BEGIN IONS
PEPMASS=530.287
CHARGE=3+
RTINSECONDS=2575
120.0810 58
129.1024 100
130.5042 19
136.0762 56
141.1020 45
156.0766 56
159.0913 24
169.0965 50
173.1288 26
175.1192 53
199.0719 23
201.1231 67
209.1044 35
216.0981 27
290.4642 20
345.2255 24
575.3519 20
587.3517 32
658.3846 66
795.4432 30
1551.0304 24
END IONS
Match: QSEIPAPAHAIEAVR, 90%
Modified residues: none
Calculated monoisotopic mass: 1587.8369 Da
Measured neutral mass: 1587.839 Da
Stretches of unproven order: Q1-S2, E3-A8, I11-E12, A13-V14
Matched peaks: 175.1192: y1+; 199.0719: b2-NH3+; 216.0981: b2+; 345.2255: y3+; 587.3517: y5+; 658.3846: y6+; 795.4432: y7+

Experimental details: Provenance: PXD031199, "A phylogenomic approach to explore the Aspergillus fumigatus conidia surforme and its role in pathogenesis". Conditions of this sample: material: conidial surface peptides (trypsin shaving); medium: potato dextrose agar. Enzyme: trypsin. Note that the instrument was Q Exactive HF.